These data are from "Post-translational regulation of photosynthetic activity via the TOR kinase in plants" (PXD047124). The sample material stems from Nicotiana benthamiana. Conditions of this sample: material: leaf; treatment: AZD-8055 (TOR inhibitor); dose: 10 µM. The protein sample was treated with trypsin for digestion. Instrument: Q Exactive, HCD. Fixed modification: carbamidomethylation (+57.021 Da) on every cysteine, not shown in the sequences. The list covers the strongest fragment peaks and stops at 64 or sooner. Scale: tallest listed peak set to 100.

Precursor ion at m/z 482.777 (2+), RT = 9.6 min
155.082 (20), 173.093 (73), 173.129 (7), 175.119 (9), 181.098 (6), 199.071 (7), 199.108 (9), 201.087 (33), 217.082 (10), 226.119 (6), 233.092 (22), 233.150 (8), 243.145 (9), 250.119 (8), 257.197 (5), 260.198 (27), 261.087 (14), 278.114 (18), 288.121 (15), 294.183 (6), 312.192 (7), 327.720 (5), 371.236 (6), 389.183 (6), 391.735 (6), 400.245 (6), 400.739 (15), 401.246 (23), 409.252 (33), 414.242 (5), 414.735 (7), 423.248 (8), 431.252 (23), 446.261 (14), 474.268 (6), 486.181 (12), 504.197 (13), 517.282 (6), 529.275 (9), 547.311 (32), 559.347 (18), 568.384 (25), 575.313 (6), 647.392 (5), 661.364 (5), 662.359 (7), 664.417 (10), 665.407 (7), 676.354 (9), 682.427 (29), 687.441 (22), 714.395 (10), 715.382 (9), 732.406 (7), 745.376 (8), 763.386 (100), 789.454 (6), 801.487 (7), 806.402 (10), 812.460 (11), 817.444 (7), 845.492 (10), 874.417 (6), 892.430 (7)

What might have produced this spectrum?
YNKKPTIT
Match probability: 99%

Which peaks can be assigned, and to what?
[(233.150, "y2"), (431.252, "y4"), (559.347, "y5"), (687.441, "y6"), (801.487, "y7"), (401.246, "y7^2+"), (278.114, "b2"), (732.406, "b6"), (845.492, "b7"), (423.248, "b7^2+"), (261.087, "b2-NH3"), (389.183, "b3-NH3"), (517.282, "b4-NH3"), (714.395, "b6-H2O"), (715.382, "b6-NH3"), (414.242, "b7-H2O^2+"), (414.735, "b7-NH3^2+"), (250.119, "a2"), (474.268, "precursor-NH3^2+"), (294.183, "int. PTI-H2O"), (312.192, "int. PTI")]

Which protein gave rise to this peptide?
Histone H2B (LOC104245889, A0A1U7Y9V8, Nicotiana sylvestris), residues 107 to 114; the same sequence is also encoded elsewhere (other genes: 22).

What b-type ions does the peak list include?
b2, b6 and b7.